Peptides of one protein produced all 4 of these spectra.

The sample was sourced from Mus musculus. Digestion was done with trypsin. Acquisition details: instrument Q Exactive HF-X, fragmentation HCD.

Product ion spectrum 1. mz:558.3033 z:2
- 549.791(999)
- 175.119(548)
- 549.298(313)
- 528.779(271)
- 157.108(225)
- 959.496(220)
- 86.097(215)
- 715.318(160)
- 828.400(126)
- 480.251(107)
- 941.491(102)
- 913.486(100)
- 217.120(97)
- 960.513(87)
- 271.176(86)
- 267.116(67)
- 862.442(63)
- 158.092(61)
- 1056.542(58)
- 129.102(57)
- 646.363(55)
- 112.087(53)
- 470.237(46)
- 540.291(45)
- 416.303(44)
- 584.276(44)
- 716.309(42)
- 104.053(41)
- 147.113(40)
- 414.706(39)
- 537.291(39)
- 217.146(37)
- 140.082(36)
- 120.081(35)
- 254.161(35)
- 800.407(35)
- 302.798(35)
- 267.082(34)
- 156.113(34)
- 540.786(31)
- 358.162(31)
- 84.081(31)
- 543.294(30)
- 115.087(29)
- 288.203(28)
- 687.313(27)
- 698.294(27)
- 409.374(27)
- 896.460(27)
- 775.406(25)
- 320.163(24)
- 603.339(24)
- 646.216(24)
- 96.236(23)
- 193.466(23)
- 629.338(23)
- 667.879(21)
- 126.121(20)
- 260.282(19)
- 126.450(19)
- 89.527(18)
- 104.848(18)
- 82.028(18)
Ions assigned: 175.119 = y1+; 288.203 = y2+; 646.363 = y5+; 775.406 = y6+; 862.442 = y7+; 959.496 = y8+; 480.251 = y8++; 254.161 = b2+; 470.237 = b4+; 584.276 = b5+; 715.318 = b6+; 358.162 = b6++; 828.400 = b7+; 414.706 = b7++; 941.491 = b8+; 157.108 = y1-H2O+; 158.092 = y1-NH3+; 271.176 = y2-NH3+; 629.338 = y5-NH3+; 698.294 = b6-NH3+; 800.407 = a7+; 913.486 = a8+; 549.298 = parent-H2O++; 549.791 = parent-NH3++; 86.097 = Imm-L/I; 104.053 = Imm-M; 112.087 = Imm-R-NH3
What it could be:
1) RPSENMLIR [99%]

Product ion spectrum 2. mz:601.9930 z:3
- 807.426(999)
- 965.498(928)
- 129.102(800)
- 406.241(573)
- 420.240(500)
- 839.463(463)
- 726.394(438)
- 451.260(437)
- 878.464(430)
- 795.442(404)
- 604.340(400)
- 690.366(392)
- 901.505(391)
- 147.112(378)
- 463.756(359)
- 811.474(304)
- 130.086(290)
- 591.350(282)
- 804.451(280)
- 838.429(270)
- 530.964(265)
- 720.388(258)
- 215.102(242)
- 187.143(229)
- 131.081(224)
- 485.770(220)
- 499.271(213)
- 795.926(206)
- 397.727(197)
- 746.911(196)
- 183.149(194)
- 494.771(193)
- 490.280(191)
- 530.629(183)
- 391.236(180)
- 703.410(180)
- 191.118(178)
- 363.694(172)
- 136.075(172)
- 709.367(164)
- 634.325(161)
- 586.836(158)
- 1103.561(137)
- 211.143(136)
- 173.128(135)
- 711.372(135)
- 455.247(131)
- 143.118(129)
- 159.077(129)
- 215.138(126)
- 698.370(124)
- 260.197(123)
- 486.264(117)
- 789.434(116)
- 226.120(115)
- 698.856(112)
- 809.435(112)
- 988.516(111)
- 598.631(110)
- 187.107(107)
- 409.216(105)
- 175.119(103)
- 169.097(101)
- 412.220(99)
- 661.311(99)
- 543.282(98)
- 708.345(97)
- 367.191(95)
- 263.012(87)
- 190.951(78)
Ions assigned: 147.112 = y1+; 260.197 = y2+; 391.236 = y3+; 591.350 = y5+; 720.388 = y6+; 807.426 = y7+; 878.464 = y8+; 965.498 = y9+; 838.429 = y16++; 726.394 = b7+; 363.694 = b7++; 839.463 = b8+; 420.240 = b8++; 463.756 = b9++; 499.271 = b10++; 129.102 = y1-H2O+; 130.086 = y1-NH3+; 709.367 = b7-NH3+; 455.247 = b9-NH3++; 698.370 = b14-H2O++; 698.856 = b14-NH3++; 811.474 = a8+; 131.081 = int GT-CO; 159.077 = int GT
What it could be:
1) KPRGTEGLSASESLMLK [99%]

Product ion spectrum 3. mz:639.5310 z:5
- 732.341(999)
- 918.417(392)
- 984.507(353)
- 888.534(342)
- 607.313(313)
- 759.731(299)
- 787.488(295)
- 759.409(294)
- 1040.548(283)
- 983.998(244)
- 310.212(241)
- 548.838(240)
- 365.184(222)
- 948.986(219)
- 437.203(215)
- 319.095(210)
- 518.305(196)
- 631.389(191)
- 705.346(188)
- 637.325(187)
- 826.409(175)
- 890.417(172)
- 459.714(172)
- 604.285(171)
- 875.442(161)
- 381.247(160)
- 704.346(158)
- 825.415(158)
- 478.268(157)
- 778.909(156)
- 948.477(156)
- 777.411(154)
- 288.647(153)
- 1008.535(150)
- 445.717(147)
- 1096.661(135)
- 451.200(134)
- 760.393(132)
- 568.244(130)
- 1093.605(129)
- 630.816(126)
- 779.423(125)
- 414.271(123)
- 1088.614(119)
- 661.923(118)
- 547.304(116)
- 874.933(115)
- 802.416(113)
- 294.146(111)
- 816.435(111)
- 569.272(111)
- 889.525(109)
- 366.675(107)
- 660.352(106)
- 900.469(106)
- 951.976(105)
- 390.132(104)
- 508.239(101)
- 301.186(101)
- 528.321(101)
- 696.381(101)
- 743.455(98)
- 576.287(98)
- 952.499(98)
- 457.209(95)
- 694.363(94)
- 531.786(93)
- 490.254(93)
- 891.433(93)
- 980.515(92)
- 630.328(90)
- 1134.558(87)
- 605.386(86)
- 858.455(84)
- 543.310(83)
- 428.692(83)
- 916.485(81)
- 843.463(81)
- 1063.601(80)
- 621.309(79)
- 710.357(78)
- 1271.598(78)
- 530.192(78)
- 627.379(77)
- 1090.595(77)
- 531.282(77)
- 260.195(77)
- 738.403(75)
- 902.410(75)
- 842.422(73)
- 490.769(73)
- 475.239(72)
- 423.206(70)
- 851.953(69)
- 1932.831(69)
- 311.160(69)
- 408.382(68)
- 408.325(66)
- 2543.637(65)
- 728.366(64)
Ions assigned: 294.146 = y2+; 365.184 = y3+; 478.268 = y4+; 607.313 = y5+; 777.411 = y7+; 1134.558 = y10+; 825.415 = y14++; 948.477 = y16++; 983.998 = y17++; 1040.548 = y18++; 759.409 = y20+++; 457.209 = b4+; 604.285 = b5+; 732.341 = b6+; 366.675 = b6++; 918.417 = b7+; 459.714 = b7++; 508.239 = b8++; 301.186 = y3-CH4SO+; 414.271 = y4-CH4SO+; 543.310 = y5-CH4SO+; 760.393 = y7-NH3+; 916.485 = y16-CH4SO++; 451.200 = b7-NH3++; 576.287 = a5+; 704.346 = a6+; 310.212 = int PVL; 381.247 = int PVLA; 948.986 = y16++ M+1; 984.507 = y17++ M+1
What it could be:
1) GERNFQWPVLAFVIQHHDLEGLEIAM[Oxidation]K [99%]

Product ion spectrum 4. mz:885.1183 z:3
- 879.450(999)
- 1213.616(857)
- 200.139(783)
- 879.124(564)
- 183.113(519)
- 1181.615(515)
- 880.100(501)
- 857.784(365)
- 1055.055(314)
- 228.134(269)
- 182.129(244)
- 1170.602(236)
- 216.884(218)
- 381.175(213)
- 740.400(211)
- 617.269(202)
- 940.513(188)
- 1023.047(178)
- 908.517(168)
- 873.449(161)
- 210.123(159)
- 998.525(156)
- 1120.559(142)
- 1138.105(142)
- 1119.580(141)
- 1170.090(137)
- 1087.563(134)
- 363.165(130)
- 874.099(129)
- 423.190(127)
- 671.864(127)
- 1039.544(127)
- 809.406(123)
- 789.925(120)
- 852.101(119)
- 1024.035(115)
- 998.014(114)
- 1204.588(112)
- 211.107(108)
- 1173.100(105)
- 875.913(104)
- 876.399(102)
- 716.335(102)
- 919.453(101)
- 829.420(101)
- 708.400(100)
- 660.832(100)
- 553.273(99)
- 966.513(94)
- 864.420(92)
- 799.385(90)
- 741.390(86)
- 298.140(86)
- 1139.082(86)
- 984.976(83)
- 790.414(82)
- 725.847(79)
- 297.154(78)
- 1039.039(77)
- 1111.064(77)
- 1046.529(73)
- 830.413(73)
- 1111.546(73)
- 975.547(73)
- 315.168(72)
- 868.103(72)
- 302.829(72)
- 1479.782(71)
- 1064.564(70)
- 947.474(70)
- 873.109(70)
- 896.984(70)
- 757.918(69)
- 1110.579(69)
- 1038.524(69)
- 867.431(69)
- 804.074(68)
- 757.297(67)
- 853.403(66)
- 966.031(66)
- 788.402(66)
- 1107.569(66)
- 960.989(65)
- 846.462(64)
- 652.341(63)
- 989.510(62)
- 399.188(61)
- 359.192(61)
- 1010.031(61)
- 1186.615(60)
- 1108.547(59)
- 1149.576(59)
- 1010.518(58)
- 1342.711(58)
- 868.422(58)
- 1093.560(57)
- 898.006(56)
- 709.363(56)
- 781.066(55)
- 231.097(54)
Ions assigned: 423.190 = y3+; 617.269 = y5+; 716.335 = y6+; 829.420 = y7+; 1039.544 = y9+; 1186.615 = y10+; 1342.711 = y11+; 671.864 = y11++; 1479.782 = y12+; 740.400 = y12++; 789.925 = y13++; 846.462 = y14++; 896.984 = y15++; 940.513 = y16++; 998.014 = y17++; 1055.055 = y18++; 1119.580 = y19++; 1170.090 = y20++; 1213.616 = y21++; 809.406 = y21+++; 228.134 = b2+; 315.168 = b3+; 359.192 = y3-CH4SO+; 553.273 = y5-CH4SO+; 652.341 = y6-CH4SO+; 708.400 = y12-CH4SO++; 908.517 = y16-CH4SO++; 966.031 = y17-CH4SO++; 989.510 = y17-NH3++; 1023.047 = y18-CH4SO++; 1046.529 = y18-NH3++; 1087.563 = y19-CH4SO++; 1110.579 = y19-H2O++; 1111.064 = y19-NH3++; 1204.588 = y21-H2O++; 210.123 = b2-H2O+; 211.107 = b2-NH3+; 297.154 = b3-H2O+; 298.140 = b3-NH3+; 399.188 = b4-NH3+; 757.297 = b7-NH3+; 725.847 = b13-NH3++; 799.385 = b14-NH3++; 960.989 = b17-NH3++; 1010.031 = b18-H2O++; 1010.518 = b18-NH3++; 1039.039 = b19-NH3++; 1107.569 = b20-NH3++; 200.139 = a2+; 879.124 = parent-H2O+++; 879.450 = parent-NH3+++; 231.097 = int TE
What it could be:
1) QVSTENDSTLVHRFPLLVGHM[Oxidation]EK [99%]

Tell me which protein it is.
E3 ubiquitin-protein ligase MYCBP2 (Mycbp2, Q7TPH6).